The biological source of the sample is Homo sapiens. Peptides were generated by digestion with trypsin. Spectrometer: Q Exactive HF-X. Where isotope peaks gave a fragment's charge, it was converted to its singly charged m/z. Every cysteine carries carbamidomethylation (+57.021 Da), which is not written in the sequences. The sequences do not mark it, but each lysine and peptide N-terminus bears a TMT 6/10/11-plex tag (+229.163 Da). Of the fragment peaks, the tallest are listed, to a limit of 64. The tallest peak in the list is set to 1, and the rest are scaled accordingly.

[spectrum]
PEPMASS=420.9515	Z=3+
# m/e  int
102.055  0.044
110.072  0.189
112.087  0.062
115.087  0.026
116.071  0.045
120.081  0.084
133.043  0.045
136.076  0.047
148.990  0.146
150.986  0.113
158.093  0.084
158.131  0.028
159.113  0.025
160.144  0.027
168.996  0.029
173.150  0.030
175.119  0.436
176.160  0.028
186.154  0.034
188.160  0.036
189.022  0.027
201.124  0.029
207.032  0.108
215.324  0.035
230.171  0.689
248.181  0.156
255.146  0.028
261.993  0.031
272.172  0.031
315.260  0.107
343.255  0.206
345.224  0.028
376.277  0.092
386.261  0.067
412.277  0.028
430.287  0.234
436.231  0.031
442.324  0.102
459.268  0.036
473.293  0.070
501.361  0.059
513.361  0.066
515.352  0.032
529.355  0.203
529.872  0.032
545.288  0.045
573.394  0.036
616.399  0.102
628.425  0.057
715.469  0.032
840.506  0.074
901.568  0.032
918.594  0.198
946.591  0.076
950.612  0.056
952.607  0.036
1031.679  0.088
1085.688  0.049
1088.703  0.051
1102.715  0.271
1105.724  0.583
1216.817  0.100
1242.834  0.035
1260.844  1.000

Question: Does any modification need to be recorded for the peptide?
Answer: No, none.

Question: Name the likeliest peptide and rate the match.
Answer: ISVVTKR
Match confidence: 98%
Lower-ranked matches: -

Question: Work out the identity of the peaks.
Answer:
* 112.087 = Imm-R-NH3
* 158.093 = y1-NH3
* 175.119 = y1
* 230.171 = whole tag
* 315.260 = a1
* 343.255 = b1
* 412.277 = b2-H2O
* 430.287 = b2
* 501.361 = a3
* 515.352 = y2-NH3
* 529.355 = b3
* 616.399 = y3-NH3
* 628.425 = b4
* 715.469 = y4-NH3
* 901.568 = y6-NH3
* 918.594 = y6
* 1260.844 = p

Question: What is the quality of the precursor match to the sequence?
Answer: The error is -0.3 ppm relative to the theoretical m/z of 420.9516.

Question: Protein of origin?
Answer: Active breakpoint cluster region-related protein (ABR, Q12979), residues 649 to 655.

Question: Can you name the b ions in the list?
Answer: b1, b2, b3 and b4.

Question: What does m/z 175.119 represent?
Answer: The peak at m/z 175.119 comes from y1, that is, the last residue (R), charge 1+.